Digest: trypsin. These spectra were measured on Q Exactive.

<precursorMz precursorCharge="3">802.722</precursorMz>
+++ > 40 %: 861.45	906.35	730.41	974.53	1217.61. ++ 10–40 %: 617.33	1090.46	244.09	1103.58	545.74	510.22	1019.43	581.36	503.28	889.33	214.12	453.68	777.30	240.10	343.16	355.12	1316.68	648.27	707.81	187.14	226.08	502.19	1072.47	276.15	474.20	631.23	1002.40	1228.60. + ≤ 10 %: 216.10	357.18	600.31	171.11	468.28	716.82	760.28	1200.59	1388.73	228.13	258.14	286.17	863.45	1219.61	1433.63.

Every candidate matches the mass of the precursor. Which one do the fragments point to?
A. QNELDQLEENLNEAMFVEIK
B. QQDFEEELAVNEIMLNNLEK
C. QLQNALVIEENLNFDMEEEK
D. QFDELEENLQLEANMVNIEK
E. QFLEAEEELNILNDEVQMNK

The answer is QQDFEEELAVNEIMLNNLEK, option B. The matched b and y ions number 0 for A, 14 for B, 1 for C, 2 for D and 0 for E.

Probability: 99%
Annotated peaks: y2 (276.15), y4 (503.28), y5 (617.33), y6 (730.41), y7 (861.45), y8 (974.53), y9 (1103.58), y10 (1217.61), y11 (1316.68), b5 (648.27), b6 (777.30), b7 (906.35), b8 (1019.43), b9 (1090.46), y2-H2O (258.14), y5-NH3 (600.31), y10-NH3 (1200.59), b2-NH3 (240.10), b3-NH3 (355.12), b4-NH3 (502.19), b5-NH3 (631.23), b6-NH3 (760.28), b7-NH3 (889.33), b8-NH3 (1002.40), b9-H2O (1072.47), internal-AV (171.11), internal-VN (214.12), internal-QD-CO (216.10), internal-LN (228.13), internal-QD (244.09), internal-VNE (343.16), internal-NEI (357.18)